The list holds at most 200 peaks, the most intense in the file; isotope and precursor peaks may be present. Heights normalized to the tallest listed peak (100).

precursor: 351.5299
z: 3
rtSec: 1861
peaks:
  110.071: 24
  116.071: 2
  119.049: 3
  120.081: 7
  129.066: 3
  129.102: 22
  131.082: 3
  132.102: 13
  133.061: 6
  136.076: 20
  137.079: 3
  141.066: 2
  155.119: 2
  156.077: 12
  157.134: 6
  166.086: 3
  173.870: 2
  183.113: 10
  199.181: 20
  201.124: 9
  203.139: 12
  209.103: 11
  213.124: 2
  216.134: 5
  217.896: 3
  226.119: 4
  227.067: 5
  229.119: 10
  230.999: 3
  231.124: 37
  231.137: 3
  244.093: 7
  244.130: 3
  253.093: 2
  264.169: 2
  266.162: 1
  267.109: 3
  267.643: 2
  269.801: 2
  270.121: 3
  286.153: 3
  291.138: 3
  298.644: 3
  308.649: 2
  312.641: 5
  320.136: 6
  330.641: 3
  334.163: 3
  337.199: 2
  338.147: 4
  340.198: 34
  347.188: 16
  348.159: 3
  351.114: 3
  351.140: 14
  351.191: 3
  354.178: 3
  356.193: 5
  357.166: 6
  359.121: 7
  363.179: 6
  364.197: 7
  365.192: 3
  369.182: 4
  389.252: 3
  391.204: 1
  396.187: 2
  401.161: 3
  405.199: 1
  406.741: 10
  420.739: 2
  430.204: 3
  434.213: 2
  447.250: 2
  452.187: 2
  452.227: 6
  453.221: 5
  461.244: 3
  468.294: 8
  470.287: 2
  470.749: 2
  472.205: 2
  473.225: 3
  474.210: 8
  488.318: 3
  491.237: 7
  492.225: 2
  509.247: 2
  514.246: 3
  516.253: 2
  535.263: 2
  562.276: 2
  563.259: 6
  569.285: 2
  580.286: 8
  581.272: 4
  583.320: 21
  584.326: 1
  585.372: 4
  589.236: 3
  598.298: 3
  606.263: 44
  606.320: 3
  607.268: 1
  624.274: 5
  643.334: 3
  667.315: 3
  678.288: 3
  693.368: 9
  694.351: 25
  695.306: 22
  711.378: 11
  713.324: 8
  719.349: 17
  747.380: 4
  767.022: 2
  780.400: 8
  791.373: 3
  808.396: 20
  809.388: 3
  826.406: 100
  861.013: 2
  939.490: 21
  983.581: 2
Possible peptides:
1. IIDQDKHAL (99%)
Modified residues: none
Molecular formula: C46H77N13O15
Monoisotopic mass: 1051.5662 Da
Error: +1.6 ppm
Intensity explained: 45%
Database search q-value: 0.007
Source protein: Tight junction protein 1 (TJP1, Q07157)
Species: Homo sapiens
Neutral mass: 1051.568 Da
Interpreted peaks: immonium H = 110.071, y1 = 132.102, a2 = 199.181, internal-ID-28 = 201.124, y2 = 203.139, internal-HA = 209.103, internal-DK-28 = 216.134, internal-ID = 229.119, internal-DQ = 244.093, internal-DK = 244.130, internal-KH = 266.162, internal-KHA = 337.199, y3 = 340.198, y6-18^2 = 347.188, y6^2 = 356.193, internal-DQD = 359.121, internal-DKHA = 452.227, b8^2 = 461.244, y4 = 468.294, internal-IDQD = 472.205, internal-QDKH = 509.247, y5 = 583.320, y5 isotope = 584.326, y6-18 = 693.368, y6-17 = 694.351, y6 = 711.378, y7-18 = 808.396, y7 = 826.406, y8 = 939.490
Likely co-fragmented peptide: HEAEPVRTL (3+, m/z 351.19): b2 = 267.109, b3 = 338.147, y3 = 389.252, y4 = 488.318, y5 = 585.372

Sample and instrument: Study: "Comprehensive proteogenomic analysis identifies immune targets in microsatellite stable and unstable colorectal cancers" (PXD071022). This sample is of Homo sapiens origin. Enzyme field: none; sample not digested. Spectra were acquired on Orbitrap Ascend.